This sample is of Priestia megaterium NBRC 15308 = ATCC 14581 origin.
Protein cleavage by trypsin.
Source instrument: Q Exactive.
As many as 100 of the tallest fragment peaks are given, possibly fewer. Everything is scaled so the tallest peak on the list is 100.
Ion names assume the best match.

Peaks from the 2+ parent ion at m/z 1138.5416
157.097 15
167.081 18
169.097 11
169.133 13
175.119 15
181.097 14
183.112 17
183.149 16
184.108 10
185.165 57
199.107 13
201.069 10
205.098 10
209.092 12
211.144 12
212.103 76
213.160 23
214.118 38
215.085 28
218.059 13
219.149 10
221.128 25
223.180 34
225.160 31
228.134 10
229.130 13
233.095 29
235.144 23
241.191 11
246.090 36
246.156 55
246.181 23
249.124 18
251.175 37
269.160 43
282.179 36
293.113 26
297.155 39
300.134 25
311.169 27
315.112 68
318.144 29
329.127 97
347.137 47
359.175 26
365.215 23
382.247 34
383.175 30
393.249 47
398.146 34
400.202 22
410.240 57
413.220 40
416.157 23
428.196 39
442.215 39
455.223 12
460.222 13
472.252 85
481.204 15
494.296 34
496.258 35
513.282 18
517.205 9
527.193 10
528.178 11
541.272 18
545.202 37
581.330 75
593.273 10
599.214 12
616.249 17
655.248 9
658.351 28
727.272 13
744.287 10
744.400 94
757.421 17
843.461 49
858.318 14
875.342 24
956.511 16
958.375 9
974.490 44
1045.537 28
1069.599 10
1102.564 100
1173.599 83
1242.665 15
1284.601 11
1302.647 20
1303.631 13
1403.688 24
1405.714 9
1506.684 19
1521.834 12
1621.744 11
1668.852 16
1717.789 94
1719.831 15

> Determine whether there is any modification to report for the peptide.
Negative.

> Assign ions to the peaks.
a2 = 185.165, b2 = 213.160, internal VGG = 214.118, internal GGM = 246.090, y2 = 246.181, internal PNC = 315.112, internal GGMT = 347.137, internal GAMV = 359.175, y3 = 393.249, internal TPNC = 416.157, y4 = 494.296, internal PNCTE = 545.202, y5 = 581.330, y6 = 744.400, y7 = 843.461, y9 = 1045.537, y10 = 1102.564, y11 = 1173.599, y12 = 1302.647, y13 = 1403.688, y14 = 1506.684, y16 = 1717.789

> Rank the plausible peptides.
IVGGMTPNCTEAGAMVYSTFVK
Confidence: 0.99